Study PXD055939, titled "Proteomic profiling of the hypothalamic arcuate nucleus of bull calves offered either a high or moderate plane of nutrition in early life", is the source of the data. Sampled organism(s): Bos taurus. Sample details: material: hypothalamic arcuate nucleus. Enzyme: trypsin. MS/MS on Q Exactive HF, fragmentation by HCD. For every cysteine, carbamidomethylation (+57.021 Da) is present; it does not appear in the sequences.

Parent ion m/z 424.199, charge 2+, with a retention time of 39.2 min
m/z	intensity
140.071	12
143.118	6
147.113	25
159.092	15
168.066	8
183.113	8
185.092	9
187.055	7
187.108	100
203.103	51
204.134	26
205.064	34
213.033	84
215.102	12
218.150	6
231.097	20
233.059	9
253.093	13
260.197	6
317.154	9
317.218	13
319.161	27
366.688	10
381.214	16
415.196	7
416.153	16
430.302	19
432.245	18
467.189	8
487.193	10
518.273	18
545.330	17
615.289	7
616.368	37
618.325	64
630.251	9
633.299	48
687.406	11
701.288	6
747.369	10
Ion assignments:
* 147.113 = y1
* 218.150 = y2
* 381.214 = y3
* 518.273 = y4
* 633.299 = y5
* 317.154 = y5++
* 366.688 = y6++
* 215.102 = b2
* 467.189 = b4
* 630.251 = b5
* 701.288 = b6
* 615.289 = y5-H2O
* 187.108 = a2
* 415.196 = parent-H2O++
* 416.153 = int DHY
* 487.193 = int DHYA
Peptide call: DVDHYAK
Estimated probability: 99%
PTMs: none
Molecular formula: C37H54N10O13
Theoretical neutral mass: 846.3872 Da
Share of listed intensity explained: 37%
Species: Bos taurus
Order taken from the database: none